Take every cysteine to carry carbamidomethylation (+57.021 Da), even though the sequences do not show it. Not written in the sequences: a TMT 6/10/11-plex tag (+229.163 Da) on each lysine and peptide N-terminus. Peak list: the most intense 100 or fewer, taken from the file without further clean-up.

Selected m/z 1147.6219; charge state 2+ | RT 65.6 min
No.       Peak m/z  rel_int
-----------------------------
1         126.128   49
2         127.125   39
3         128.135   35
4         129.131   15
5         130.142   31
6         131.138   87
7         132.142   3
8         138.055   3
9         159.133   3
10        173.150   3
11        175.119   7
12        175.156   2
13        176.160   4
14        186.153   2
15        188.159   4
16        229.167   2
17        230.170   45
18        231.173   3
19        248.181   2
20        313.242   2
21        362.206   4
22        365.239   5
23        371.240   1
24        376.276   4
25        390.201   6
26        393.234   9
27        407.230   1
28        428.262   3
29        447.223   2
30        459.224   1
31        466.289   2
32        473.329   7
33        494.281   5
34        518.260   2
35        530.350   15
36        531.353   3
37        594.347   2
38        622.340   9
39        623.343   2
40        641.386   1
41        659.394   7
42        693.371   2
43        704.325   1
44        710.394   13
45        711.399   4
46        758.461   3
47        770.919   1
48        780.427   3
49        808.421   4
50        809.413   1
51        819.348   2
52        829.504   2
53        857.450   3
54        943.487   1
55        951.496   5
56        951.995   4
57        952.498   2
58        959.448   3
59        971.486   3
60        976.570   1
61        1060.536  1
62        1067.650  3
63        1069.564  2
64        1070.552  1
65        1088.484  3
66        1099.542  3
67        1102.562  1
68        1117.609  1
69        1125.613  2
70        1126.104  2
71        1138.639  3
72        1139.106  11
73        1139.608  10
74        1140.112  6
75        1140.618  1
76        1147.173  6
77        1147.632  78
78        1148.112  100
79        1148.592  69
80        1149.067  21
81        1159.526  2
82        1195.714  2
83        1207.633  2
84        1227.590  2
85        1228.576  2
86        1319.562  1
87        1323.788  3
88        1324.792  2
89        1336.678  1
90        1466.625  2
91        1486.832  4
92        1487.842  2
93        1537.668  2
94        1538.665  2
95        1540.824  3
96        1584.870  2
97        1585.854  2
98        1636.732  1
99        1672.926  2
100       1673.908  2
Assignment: YTQWYQQKPGQGPVR (99%)
Modifications: only the fixed ones | Explained intensity: 60% | Backbone bonds with an ion: 11 of 14 | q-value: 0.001 | Protein: Ig-like domain-containing protein (A0AAA9SGJ8) | Protein's organism: Bos taurus | Neutral mass: 2293.229 Da
Annotated peaks:
| m/z | ion |
|---|---|
| 175.119 | y1 +R |
| 371.240 | y3 +PV |
| 428.262 | y4 +G |
| 710.394 | y7 +PGQ |
| 1067.650 | y8 +K |
| 1195.714 | y9 +Q |
| 1323.788 | y10 +Q |
| 1486.832 | y11 +Y |
| 1672.926 | y12 +W |
| 393.234 | b1 +Y |
| 494.281 | b2 +T |
| 622.340 | b3 +Q |
| 808.421 | b4 +W |
| 971.486 | b5 +Y |
| 1099.542 | b6 +Q |
| 1227.590 | b7 +Q |
| 1584.870 | b8 +K |
| 693.371 | y7-NH3 |
| 365.239 | a1 |
| 466.289 | a2 |
| 594.347 | a3 |
| 780.427 | a4 |
| 943.487 | a5 |
| 1138.639 | p-H2O++ |
| 1139.106 | p-NH3++ |
| 1147.632 | p++ |
| 230.170 | tag ion |
| 126.128 | reporter ion |
| 127.125 | reporter ion |
| 128.135 | reporter ion |
| 129.131 | reporter ion |
| 130.142 | reporter ion |
| 131.138 | reporter ion |
| 132.142 | reporter ion M+1 |
| 231.173 | tag ion M+1 |
| 623.343 | b3 M+1 |
| 711.399 | y7 M+1 |
| 1139.608 | p-NH3++ M+1 |
| 1140.112 | p-NH3++ M+2 |
| 1140.618 | p-NH3++ M+3 |
| 1324.792 | y10 M+1 |
| 1487.842 | y11 M+1 |

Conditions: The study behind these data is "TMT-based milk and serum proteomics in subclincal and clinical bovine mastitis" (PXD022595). This one is from Bos taurus. Naturally occurring bovine mastitis was studied by quantifying milk and serum proteome changes in healthy cows, cows with subclinical mastitis and cows with clinical mastitis. Samples from individual cows were TMT sixplex labelled together with a pooled internal standard and analysed by shotgun LC-MS/MS; these runs are the serum sets. Experimental condition: material: serum. Digested with trypsin. Recorded on Q Exactive.